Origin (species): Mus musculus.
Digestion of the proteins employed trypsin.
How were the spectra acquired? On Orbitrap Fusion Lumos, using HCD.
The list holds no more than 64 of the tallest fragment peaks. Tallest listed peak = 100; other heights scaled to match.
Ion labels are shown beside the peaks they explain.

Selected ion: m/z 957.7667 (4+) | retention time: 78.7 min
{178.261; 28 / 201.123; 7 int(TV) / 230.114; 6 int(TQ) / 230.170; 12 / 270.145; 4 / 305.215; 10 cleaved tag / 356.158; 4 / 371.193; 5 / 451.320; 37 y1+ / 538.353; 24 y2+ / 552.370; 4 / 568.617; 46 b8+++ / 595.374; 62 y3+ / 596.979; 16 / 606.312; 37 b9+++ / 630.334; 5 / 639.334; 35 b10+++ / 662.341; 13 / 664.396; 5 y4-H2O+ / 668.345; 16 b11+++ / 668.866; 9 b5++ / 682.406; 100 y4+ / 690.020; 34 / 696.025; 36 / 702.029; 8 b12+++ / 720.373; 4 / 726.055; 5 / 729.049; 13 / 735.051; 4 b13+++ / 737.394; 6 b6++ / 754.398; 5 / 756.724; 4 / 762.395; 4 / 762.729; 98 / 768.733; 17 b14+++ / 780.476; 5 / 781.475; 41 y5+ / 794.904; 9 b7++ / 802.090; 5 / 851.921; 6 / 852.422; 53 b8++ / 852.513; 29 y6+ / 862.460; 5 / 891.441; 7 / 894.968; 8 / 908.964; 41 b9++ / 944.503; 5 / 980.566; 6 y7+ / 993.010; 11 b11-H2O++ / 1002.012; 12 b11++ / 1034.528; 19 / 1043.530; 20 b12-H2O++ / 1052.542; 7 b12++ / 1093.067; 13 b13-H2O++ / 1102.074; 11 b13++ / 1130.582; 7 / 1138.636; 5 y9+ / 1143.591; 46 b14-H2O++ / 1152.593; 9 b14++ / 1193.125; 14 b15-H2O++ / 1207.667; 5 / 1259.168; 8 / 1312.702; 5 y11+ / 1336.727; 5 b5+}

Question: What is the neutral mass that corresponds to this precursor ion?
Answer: In daltons, 3827.038, from (m/z − 1.00728) × 4.

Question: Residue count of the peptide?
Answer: 27 residues long.

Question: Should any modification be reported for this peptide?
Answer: Yes. Present: a TMTpro tag on the N-terminus, carbamidomethylation on C2, a TMTpro tag on K3 and a TMTpro tag on K27.

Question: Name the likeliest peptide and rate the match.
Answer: {"[TMTpro]-FC[Carbamidomethyl]K[TMTpro]YEHDDIVSTVTVLSSGTQAVSGSK[TMTpro]": "very high"}

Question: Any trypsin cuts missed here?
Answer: 1 left uncut: after K3.

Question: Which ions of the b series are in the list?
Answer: b5, b6, b7, b8, b9, b10, b11, b12, b13 and b14.

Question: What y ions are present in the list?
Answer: y1, y2, y3, y4, y5, y6, y7, y9 and y11.